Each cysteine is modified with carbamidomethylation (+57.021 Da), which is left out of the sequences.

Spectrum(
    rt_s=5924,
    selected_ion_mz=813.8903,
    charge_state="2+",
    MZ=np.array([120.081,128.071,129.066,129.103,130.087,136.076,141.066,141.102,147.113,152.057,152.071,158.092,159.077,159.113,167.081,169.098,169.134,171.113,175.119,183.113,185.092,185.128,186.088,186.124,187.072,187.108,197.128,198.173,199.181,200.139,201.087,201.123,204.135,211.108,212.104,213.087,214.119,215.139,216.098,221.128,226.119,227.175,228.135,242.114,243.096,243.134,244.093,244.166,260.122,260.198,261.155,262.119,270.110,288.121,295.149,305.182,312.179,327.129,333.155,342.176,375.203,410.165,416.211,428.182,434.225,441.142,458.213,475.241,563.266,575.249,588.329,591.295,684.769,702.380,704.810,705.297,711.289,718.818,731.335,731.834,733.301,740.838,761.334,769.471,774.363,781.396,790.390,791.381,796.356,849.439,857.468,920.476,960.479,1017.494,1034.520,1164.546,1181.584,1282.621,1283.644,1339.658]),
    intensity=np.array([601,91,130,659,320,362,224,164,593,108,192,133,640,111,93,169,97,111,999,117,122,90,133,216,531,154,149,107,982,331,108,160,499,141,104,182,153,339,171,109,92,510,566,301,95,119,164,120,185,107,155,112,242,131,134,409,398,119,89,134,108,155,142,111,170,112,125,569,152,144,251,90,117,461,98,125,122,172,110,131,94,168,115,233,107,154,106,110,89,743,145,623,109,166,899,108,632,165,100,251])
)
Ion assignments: 175.119: y1+, 312.179: y2+, 475.241: y3+, 588.329: y4+, 702.380: y5+, 849.439: y6+, 920.476: y7+, 1034.520: y8+, 1181.584: y9+, 591.295: y9++, 1282.621: y10+, 1339.658: y11+, 187.072: b2+, 288.121: b3+, 158.092: y1-NH3+, 295.149: y2-NH3+, 458.213: y3-NH3+, 1017.494: y8-NH3+, 1164.546: y9-NH3+, 270.110: b3-H2O+, 327.129: b4-H2O+, 428.182: b5-H2O+, 575.249: b6-H2O+, 159.077: a2+, 260.122: a3+, 186.088: internal NA, 200.139: internal NI-CO, 228.135: internal NI, 262.119: internal FN, 333.155: internal FNA, 375.203: internal FNI, 120.081: imm F, 136.076: imm Y
Leading candidate: GETGTFNAFNIYHR [99%]
Molecular formula: C73H103N21O22
Calculated mass: 1625.7587 Da
Explained intensity: 48%
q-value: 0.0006
Taxon: Caenorhabditis elegans
Residues the ladder does not order: G1-E2

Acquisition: Organisms in this study: Caenorhabditis elegans and Homo sapiens. Peptides were generated by digestion with trypsin. Which instrument and fragmentation? Q Exactive HF and HCD.